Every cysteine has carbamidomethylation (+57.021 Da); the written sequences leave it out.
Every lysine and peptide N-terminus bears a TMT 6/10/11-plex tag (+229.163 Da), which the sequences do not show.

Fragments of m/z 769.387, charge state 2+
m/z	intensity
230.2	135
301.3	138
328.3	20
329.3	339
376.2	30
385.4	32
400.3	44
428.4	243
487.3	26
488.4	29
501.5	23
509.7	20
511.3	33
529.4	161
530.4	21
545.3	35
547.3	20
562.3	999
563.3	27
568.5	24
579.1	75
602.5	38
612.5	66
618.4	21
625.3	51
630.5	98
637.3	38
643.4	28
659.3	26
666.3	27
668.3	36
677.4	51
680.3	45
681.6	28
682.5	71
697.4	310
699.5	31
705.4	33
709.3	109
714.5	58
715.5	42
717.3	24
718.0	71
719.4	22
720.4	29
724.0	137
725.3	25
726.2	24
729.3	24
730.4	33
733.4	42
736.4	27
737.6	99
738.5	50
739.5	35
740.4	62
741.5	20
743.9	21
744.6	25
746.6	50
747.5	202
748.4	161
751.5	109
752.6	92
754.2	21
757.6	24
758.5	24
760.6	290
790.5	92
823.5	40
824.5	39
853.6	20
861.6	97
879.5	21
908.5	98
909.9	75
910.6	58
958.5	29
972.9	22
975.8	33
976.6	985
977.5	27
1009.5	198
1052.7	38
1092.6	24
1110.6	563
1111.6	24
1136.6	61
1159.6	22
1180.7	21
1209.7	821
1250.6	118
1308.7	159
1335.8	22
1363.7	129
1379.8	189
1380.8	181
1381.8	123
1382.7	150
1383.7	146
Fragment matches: 301.3 = a1 | 329.3 = b1 | 400.3 = a2 | 428.4 = b2 | 501.5 = a3 | 529.4 = b3 | 530.4 = b3 isotope | 545.3 = y4-NH3 | 562.3 = y4 | 563.3 = y4 isotope | 602.5 = a4 | 612.5 = b4-H2O | 630.5 = b4 | 659.3 = y5-H2O | 677.4 = y5 | 730.4 = y6-H2O | 748.4 = y6 | 760.6 = prec-H2O++ | 790.5 = b5 | 861.6 = b6 | 908.5 = y7 | 958.5 = b7-H2O | 976.6 = b7 | 977.5 = b7 isotope | 1009.5 = y8 | 1092.6 = y9-H2O | 1110.6 = y9 | 1111.6 = y9 isotope | 1136.6 = b8 | 1209.7 = y10 | 1250.6 = b9 | 1335.8 = a10 | 1363.7 = b10
Rank 1: VVTTCADCNLR (secure, 99%)
Mods: only the fixed ones
Molecular formula: C59[13C]4H109N18[15N]O21S2
Intensity explained: 60%
Bonds covered: 10 of 10
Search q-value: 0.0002
Protein: WD repeat-containing protein 76 (WDR76, Q9H967)
Location: 511-521
Neutral mass: 1536.759 Da
Residues the ladder does not order: none

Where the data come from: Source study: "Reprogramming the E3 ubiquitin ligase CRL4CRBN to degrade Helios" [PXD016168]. Biological source: Homo sapiens. Sample details: run type: fraction series; strain: Jurkat; material: cells; health: T-cell acute lymphoblastic leukemia cell line; time: 4 hours; tmt channels: vehicle (DMSO) x3, ALV1 1 µM, ALV2 1 µM; fraction: 16. The digest was prepared with trypsin. Spectra were acquired by CID fragmentation; the instrument was Orbitrap Fusion Lumos. Low-resolution MS/MS; allow 0.5 m/z on fragment masses.